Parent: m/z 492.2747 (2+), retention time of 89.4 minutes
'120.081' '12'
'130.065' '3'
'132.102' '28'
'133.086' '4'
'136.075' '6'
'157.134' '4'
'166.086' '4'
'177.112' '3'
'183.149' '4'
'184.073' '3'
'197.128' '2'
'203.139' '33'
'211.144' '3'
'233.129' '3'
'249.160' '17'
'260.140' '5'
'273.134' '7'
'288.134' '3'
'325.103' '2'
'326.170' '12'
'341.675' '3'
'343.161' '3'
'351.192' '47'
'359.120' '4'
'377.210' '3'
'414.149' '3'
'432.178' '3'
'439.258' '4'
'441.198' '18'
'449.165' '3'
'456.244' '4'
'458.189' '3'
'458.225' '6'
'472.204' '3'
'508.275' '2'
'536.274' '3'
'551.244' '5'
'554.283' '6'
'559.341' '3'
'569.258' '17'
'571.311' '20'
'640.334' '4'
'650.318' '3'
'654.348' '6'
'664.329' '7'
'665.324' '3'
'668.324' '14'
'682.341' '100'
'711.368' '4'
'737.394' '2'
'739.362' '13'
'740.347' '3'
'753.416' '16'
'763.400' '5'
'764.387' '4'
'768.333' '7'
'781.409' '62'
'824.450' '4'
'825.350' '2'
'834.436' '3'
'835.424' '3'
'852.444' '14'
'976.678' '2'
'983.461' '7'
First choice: LPLDDQVAL
Conf.: fairly high
Precursor mass error: +1.4 ppm; Explained intensity: 62%; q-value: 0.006; Precursor neutral mass: 982.535 Da
Fragment annotation: 682.341 -> b6, 781.409 -> b7, 203.139 -> y2, 132.102 -> y1, 441.198 -> int(PLDD), 569.258 -> int(PLDDQ), 753.416 -> a7, 668.324 -> int(PLDDQV), 852.444 -> b8, 326.170 -> int(PLD), 664.329 -> b6-H2O, 654.348 -> a6, 554.283 -> b5, 763.400 -> b7-H2O, 824.450 -> a8, 439.258 -> b4, 183.149 -> a2, 764.387 -> b7-NH3, 359.120 -> int(DDQ), 834.436 -> b8-H2O, 211.144 -> b2, 343.161 -> int(DQV), 472.204 -> int(LDDQ), 458.189 -> int(DDQV), 536.274 -> b5-H2O, 835.424 -> b8-NH3

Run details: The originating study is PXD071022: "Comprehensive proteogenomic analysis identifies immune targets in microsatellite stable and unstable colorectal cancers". Material from Homo sapiens was analysed. Experimental condition: material: primary tumor tissue (large intestine); clinical group: colorectal adenocarcinoma; extract: HLA class I peptides (W6/32 immunoprecipitation). Which protease was used? None; the peptides were measured undigested. Measured on Orbitrap Ascend.